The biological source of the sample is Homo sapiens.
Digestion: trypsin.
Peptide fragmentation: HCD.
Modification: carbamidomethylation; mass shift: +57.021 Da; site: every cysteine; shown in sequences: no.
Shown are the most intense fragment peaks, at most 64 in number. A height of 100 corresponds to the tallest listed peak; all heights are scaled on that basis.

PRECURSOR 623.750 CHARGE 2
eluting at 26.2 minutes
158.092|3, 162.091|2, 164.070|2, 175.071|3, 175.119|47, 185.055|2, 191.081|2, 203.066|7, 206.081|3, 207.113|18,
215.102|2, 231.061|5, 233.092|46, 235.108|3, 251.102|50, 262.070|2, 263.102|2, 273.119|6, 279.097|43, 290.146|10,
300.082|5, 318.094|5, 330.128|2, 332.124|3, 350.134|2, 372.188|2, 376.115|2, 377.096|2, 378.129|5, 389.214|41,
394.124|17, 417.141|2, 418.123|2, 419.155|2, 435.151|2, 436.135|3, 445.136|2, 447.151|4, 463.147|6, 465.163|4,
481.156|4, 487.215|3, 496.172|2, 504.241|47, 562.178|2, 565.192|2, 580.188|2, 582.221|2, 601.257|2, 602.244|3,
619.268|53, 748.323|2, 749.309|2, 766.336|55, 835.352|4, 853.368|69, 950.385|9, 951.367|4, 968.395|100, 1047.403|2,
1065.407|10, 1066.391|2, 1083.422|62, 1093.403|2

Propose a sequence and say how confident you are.
- YDDSFDDVDR	0.99

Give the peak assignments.
y1-NH3	158.092
internal DS-CO	175.071
y1	175.119
internal DS-H2O	185.055
internal DS	203.066
internal SF-CO	207.113
internal DV	215.102
internal DD	231.061
internal SF	235.108
a2	251.102
internal FD	263.102
y2-NH3	273.119
b2	279.097
y2	290.146
internal DDS-H2O	300.082
internal DDS	318.094
internal DDV	330.128
internal DSF-H2O	332.124
internal DSF	350.134
y3-NH3	372.188
b3-H2O	376.115
internal FDD	378.129
y3	389.214
b3	394.124
b4-H2O	463.147
internal DDSF	465.163
b4	481.156
y4-NH3	487.215
y4	504.241
y5-H2O	601.257
y5-NH3	602.244
y5	619.268
y6-H2O	748.323
y6-NH3	749.309
y6	766.336
y7-H2O	835.352
y7	853.368
y8-H2O	950.385
y8-NH3	951.367
y8	968.395
y9-H2O	1065.407
y9-NH3	1066.391
y9	1083.422